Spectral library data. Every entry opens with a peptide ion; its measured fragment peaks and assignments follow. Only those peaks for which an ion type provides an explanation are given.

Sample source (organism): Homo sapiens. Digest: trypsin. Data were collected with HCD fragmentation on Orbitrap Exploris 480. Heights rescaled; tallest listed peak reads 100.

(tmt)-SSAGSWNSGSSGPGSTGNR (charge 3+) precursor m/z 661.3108
* 145.060 | 6 (int GS)
* 155.082 | 7 (int GP)
* 159.091 | 63 (immonium W)
* 175.119 | 13 (y1)
* 202.082 | 7 (int NS)
* 230.170 | 36 (tag ion)
* 317.203 | 8 (b1)
* 344.672 | 18 (y7 2+)
* 346.184 | 9 (y3)
* 404.234 | 8 (b2)
* 447.232 | 9 (y4)
* 475.270 | 16 (b3)
* 532.293 | 36 (b4)
* 534.265 | 12 (y5)
* 601.315 | 26 (b5-H2O)
* 619.324 | 100 (b5)
* 688.339 | 53 (y7)
* 745.356 | 44 (y8)
* 777.408 | 21 (a6)
* 787.401 | 6 (b6-H2O)
* 805.403 | 27 (b6)
* 832.389 | 31 (y9)
* 901.438 | 7 (b7-H2O)
* 976.442 | 26 (y11)
* 1063.479 | 20 (y12)
Certainty: firm

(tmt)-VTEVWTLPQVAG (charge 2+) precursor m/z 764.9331
* 147.077 | 5 (y2)
* 159.092 | 9 (immonium W)
* 171.113 | 6 (int VA)
* 198.124 | 13 (int PQ-CO)
* 226.118 | 100 (int PQ)
* 230.170 | 16 (tag ion)
* 301.243 | 5 (a1)
* 325.187 | 32 (int PQV)
* 329.239 | 12 (b1)
* 396.223 | 8 (int PQVA)
* 430.291 | 6 (b2)
* 471.258 | 11 (y5)
* 531.335 | 5 (a3)
* 559.328 | 43 (b3)
* 630.402 | 9 (a4)
* 658.397 | 69 (b4)
* 844.475 | 47 (b5)
* 917.531 | 6 (a6)
* 927.512 | 66 (b6-H2O)
* 945.525 | 57 (b6)
* 1030.619 | 5 (a7)
* 1040.599 | 22 (b7-H2O)
* 1058.609 | 17 (b7)
Certainty: firm